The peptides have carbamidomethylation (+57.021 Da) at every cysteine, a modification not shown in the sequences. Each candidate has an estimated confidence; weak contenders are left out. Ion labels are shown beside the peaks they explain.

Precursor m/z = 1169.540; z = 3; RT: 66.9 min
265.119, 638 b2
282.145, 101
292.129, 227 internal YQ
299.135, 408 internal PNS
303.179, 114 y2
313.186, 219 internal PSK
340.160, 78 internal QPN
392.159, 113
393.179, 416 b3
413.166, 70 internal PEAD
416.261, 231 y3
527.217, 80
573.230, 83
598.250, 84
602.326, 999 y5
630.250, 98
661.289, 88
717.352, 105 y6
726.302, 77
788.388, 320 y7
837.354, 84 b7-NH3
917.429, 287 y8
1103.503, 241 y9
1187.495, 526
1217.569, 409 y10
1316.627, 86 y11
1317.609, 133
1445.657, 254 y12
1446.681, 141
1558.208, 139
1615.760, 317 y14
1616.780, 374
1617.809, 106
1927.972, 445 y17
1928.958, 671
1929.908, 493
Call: TYQPNSYGAAGGPEADPSKGIEVNWEADGEIQR
Match confidence: strong, 90%
Not ruled out: none
Chemical formula: C151H224N42O55; Calculated monoisotopic mass: 3505.6022 Da; Share of listed intensity explained: 64%; Bond coverage: 14 of 32; Measured neutral mass: 3505.598 Da

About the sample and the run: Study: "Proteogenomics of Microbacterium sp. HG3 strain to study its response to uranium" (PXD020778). Taxon: Microbacterium sp. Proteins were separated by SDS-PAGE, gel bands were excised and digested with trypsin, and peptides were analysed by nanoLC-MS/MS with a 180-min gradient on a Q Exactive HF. Sample conditions: strain: HG3. Proteins were digested with trypsin. These spectra were measured on Q Exactive HF.